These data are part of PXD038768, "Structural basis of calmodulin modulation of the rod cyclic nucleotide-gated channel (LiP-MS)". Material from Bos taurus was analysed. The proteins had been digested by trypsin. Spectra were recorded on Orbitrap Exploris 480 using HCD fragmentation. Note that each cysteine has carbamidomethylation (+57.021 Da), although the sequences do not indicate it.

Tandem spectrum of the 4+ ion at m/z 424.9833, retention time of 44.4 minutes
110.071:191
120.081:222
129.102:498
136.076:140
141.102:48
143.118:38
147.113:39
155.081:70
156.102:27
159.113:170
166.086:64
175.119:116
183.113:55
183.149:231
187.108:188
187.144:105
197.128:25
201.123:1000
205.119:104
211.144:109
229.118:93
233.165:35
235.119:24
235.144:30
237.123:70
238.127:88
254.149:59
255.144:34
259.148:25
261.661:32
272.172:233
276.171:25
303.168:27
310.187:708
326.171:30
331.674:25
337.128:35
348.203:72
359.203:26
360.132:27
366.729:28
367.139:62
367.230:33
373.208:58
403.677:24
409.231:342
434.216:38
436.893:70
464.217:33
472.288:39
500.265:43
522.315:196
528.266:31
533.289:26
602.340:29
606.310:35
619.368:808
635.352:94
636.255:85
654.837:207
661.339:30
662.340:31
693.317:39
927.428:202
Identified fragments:
mz,ion
175.12,y1
434.22,y3
533.29,y4
693.32,y5
927.43,y7
464.22,y7++
528.27,y8++
606.31,y10++
654.84,y11++
436.89,y11+++
272.17,b5++
235.14,b4-NH3++
233.17,a2
110.07,imm. H
120.08,imm. F
Sequence: LFKPGVKPHCVCVR
Match probability: 99%
Runners-up: none close
Mass error: -1.4 ppm
Explained intensity: 20%
Backbone bonds with an ion: 9 of 13
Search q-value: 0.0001
Protein match: Membrane-associated progesterone receptor component 1 (CYB5D2, E1BLU0)
Species: Bos taurus
Measured neutral mass: 1695.904 Da
Order taken from the database: L1-K3, P8-H9, C12-V13